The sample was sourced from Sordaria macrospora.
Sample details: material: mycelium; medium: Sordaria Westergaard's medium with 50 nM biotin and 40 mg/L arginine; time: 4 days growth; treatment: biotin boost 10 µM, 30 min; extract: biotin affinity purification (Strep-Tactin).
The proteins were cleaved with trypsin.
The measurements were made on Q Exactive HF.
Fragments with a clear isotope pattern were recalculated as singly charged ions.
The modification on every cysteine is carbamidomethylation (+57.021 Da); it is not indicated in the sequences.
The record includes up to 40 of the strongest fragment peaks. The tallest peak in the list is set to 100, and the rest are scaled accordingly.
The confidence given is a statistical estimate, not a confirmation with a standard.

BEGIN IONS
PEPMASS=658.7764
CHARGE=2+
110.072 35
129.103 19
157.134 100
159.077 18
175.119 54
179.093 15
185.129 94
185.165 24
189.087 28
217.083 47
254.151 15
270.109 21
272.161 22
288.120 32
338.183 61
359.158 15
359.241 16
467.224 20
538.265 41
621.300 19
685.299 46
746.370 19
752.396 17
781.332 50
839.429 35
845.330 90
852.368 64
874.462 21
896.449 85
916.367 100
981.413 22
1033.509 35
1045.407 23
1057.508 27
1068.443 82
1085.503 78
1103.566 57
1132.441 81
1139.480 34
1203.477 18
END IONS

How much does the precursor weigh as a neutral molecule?
The calculation (m/z − 1.00728) × 2 returns 1315.538 Da.

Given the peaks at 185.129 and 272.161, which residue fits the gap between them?
Taking the difference yields 87.032, in agreement with serine (S), residue mass 87.032.

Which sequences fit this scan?
IASEACM[Oxidation]AEYR (0.90)

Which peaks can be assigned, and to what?
157.134 [a2], 159.077 [int(AS)], 175.119 [y1], 185.129 [b2], 189.087 [int(SE-CO)], 217.083 [int(SE)], 254.151 [b3-H2O], 270.109 [int(ASE-H2O)], 272.161 [b3], 288.120 [int(ASE)], 338.183 [y2], 359.158 [int(ASEA)], 467.224 [y3], 538.265 [y4], 621.300 [y5-CH4SO], 685.299 [y5], 781.332 [y6-CH4SO], 845.330 [y6], 852.368 [y7-CH4SO], 916.367 [y7], 981.413 [y8-CH4SO], 1045.407 [y8], 1068.443 [y9-CH4SO], 1132.441 [y9], 1139.480 [y10-CH4SO], 1203.477 [y10]